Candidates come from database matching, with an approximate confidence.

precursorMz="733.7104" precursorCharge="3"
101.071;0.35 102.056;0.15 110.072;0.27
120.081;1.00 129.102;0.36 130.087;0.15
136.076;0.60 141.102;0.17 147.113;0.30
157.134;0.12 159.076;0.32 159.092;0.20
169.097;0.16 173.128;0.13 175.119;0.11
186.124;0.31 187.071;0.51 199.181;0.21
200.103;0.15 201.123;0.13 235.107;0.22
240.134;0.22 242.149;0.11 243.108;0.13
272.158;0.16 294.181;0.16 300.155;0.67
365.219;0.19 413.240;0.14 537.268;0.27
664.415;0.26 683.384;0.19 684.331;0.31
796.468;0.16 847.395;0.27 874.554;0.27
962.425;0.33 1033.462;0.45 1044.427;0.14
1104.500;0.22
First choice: DAIIAK[+57.0215]LANQAADYFGDAFK, probability 65%
Assignments: y1 at 147.113, y2 at 294.181, y3 at 365.219, y5 at 537.268, y6 at 684.331, y7 at 847.395, y8 at 962.425, y9 at 1033.462, y10 at 1104.500, b2 at 187.071, b3 at 300.155, b4 at 413.240, y1-H2O at 129.102, y1-NH3 at 130.087, a2 at 159.076, a3 at 272.158, internal QA at 200.103, internal NQ at 243.108, imm(Q) at 101.071, imm(F) at 120.081, imm(Y) at 136.076

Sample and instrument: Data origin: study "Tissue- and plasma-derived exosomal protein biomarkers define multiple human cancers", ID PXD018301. The study's record names Homo sapiens and Mus musculus. Sample conditions: strain: 4T1 (breast cancer cell line); material: exosomes from cell culture supernatant; extract: sequential ultracentrifugation, tryptic digest. Protease: trypsin. Method used for fragmentation: HCD.